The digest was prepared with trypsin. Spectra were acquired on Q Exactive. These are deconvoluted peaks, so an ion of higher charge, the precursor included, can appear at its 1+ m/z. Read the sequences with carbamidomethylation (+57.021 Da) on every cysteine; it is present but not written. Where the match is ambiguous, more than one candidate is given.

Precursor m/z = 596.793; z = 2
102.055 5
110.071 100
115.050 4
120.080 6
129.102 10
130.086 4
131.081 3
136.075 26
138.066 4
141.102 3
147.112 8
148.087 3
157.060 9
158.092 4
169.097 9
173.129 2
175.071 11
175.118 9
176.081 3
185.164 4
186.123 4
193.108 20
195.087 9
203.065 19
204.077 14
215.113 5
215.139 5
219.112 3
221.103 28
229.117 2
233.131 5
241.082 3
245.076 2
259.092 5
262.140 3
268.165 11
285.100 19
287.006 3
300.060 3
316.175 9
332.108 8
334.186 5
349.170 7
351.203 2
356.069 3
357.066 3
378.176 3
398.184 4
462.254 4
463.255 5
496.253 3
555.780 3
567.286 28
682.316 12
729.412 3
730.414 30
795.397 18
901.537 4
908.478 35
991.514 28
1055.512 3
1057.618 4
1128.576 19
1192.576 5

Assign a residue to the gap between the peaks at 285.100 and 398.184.
The peaks are 113.084 apart, matching leucine or isoleucine (L/I) with residue mass 113.084.

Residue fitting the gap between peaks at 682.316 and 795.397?
Between the peaks lies a gap of 113.081, matching leucine or isoleucine (L/I), for which the residue mass is 113.084.

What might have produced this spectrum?
- HM(ox)LIDATYGR - secure, 99%

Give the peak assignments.
110.07: imm. H; 908.48: y8+; 991.51: y9-CH4SO+; 221.10: b2-CH4SO+; 567.29: y5+; 136.08: imm. Y; 285.10: b2+; 795.40: y7+; 682.32: y6+; 175.12: y1+; 349.17: b6++; 1192.58: precursor+; 334.19: b3-CH4SO+; 215.11: y2-NH3+; 158.09: y1-NH3+; 398.18: b3+; 496.25: y4+; 1055.51: y9+; 378.18: y3-NH3+; 229.12: int. ID

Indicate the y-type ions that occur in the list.
y1, y4, y5, y6, y7, y8 and y9.

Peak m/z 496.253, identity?
The ion y4+ gives the peak at m/z 496.253; it corresponds to the last 4 residues (TYGR), charge 1+.

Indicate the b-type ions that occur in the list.
b2, b3 and b6.